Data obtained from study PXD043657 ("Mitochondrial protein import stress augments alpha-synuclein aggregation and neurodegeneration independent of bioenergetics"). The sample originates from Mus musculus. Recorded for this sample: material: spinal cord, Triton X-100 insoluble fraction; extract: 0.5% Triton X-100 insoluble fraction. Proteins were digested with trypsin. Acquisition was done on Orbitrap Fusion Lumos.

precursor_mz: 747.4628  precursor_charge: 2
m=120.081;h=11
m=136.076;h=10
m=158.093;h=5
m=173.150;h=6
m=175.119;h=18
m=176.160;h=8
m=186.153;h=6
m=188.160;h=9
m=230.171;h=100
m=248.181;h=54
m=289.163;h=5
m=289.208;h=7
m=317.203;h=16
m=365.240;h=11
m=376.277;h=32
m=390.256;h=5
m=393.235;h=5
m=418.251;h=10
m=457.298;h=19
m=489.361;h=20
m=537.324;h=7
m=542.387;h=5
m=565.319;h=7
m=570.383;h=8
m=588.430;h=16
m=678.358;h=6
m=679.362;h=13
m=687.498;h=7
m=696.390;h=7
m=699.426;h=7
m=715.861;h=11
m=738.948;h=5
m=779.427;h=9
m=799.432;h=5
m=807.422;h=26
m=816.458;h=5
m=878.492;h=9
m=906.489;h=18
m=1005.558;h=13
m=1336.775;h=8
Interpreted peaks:
  376.277 y1
  489.361 y2
  588.430 y3
  687.498 y4
  317.203 b1
  418.251 b2
  565.319 b3
  679.362 b4
  807.422 b5
  906.489 b6
  1005.558 b7
  289.208 a1
  390.256 a2
  537.324 a3
  779.427 a5
  878.492 a6
  738.948 prec-NH3(2+)
  120.081 immonium F
  230.171 whole tag
Rank 1: [TMT6plex]-STFNQVVLK[TMT6plex]
Posterior probability: 0.99
Chemical formula: C63[13C]8H118N14[15N]2O18
Theoretical neutral mass: 1492.9019 Da
Bonds covered: 8 of 8
Protein match: Large ribosomal subunit protein eL18 (Rpl18, P35980)
Position in protein: 41-49
Precursor neutral mass: 1492.911 Da
Peptide ends: one end was not made by the enzyme
Residues the ladder does not order: none